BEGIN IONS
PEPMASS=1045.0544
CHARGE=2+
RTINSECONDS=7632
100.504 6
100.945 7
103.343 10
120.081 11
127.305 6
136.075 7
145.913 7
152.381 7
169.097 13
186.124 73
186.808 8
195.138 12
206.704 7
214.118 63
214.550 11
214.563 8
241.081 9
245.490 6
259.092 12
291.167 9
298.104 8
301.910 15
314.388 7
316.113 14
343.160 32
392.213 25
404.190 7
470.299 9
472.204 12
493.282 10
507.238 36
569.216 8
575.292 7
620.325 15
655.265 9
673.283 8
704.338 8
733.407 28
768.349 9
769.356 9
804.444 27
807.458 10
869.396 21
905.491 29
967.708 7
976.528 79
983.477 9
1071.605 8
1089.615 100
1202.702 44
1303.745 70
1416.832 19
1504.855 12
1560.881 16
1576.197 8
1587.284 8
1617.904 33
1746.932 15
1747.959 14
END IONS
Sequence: NVEEGGSLTIIATALIDTGSK
Probability: 99%
PTMs: none; Explained intensity: 77%; Measured neutral mass: 2088.094 Da; Order taken from the database: N1-V2, G6-S7, G19-K21
Peak labels: {"y11": 1089.62, "y10": 976.53, "a2": 186.12, "y13": 1303.75, "b2": 214.12, "y12": 1202.70, "y5": 507.24, "y17": 1617.90, "b3": 343.16, "y9": 905.49, "y7": 733.41, "y8": 804.44, "y4": 392.21, "b9-H2O": 869.40, "y14": 1416.83, "y16": 1560.88, "y18": 1746.93, "y6": 620.33, "internal-EEG": 316.11, "b4": 472.20, "internal-EE": 259.09, "y3": 291.17, "internal-EE-H2O": 241.08, "b7-H2O": 655.27, "b10-NH3": 983.48, "b8-H2O": 768.35, "internal-EEG-H2O": 298.10, "b6-NH3": 569.22, "b7": 673.28, "y11-H2O": 1071.61}

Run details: The protein sample was treated with trypsin for digestion. Data were collected on Q Exactive HF.